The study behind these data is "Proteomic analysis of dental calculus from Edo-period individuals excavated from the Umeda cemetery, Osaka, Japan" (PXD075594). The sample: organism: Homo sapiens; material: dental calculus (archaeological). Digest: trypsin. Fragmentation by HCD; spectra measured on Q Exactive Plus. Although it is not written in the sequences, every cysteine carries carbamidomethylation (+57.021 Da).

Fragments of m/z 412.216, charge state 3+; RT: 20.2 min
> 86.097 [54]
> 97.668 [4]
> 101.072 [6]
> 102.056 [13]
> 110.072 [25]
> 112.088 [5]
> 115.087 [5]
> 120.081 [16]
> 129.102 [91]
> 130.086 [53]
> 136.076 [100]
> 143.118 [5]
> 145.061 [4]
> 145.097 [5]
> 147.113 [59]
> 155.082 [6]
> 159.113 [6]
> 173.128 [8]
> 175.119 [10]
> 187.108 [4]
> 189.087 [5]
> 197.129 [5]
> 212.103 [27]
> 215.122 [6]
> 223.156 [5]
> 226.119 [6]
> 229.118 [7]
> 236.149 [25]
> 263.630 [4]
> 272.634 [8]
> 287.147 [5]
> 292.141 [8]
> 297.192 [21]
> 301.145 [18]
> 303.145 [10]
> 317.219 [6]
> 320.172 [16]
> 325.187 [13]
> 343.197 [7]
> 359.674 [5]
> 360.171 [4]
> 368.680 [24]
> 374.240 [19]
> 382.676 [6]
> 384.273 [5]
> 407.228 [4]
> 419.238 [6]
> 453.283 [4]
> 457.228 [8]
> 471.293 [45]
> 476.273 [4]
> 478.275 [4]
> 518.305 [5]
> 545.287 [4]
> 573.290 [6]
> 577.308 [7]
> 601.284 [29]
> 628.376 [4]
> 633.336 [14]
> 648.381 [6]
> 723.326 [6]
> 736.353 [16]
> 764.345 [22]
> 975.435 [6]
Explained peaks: y(1) +K (147.113), y(3) +GL (317.219), y(3)(2+) (159.113), y(4) +G (374.240), y(5) +P (471.293), y(5)(2+) (236.149), b(2) +YR (320.172), b(3) +H (457.228), b(3)(2+) (229.118), b(4)(2+) +S (272.634), b(5) +G (601.284), b(5)(2+) (301.145), b(6) +Y (764.345), b(6)(2+) (382.676), b(9) +PGG (975.435), y(1)-H2O (129.102), y(1)-NH3 (130.086), b(2)-NH3 (303.145), b(4)-H2O(2+) (263.630), b(5)-H2O(2+) (292.141), a(5) (573.290), a(6) (736.353), int SG (145.061), int PG (155.082), int PGG (212.103), int PGGL (325.187), imm L/I (86.097), imm H (110.072), imm R-NH3 (112.088), imm Y (136.076)
Interpretation: YRHSGYPGGLK, 99%
Modified residues: none | Chemical formula: C56H83N17O15 | Backbone bonds with an ion: 9 of 10 | Neutral mass: 1233.626 Da | Residues whose order the peaks leave open: Y1-R2